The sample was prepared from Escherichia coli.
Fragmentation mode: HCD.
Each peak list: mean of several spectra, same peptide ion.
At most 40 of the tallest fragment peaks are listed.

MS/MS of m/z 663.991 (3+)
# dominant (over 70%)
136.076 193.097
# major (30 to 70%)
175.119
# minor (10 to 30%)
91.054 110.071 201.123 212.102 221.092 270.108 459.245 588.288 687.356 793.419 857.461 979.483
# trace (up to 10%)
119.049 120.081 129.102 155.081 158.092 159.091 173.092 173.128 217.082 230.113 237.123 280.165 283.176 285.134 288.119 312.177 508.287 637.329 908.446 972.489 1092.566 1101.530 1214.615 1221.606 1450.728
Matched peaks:
* 110.071 = imm(H)
* 120.081 = imm(F)
* 158.092 = y1-NH3
* 175.119 = y1
* 217.082 = b2
* 312.177 = y2
* 459.245 = y3
* 588.288 = y4
* 687.356 = y5
* 857.461 = y7
* 972.489 = y8
* 1101.530 = y9
* 1214.615 = y10
Peptide: TDIEM(ox)IGIEDGIVEFHR - 99%
Modified residues: oxidation on M5; Share of listed intensity explained: 28%; Protein match: Metal-binding protein ZinT (zinT, P76344); Position in protein: 103-119; Taxon: Escherichia coli; Stretches of unproven order: T1-D2, I3-G7, G11-I12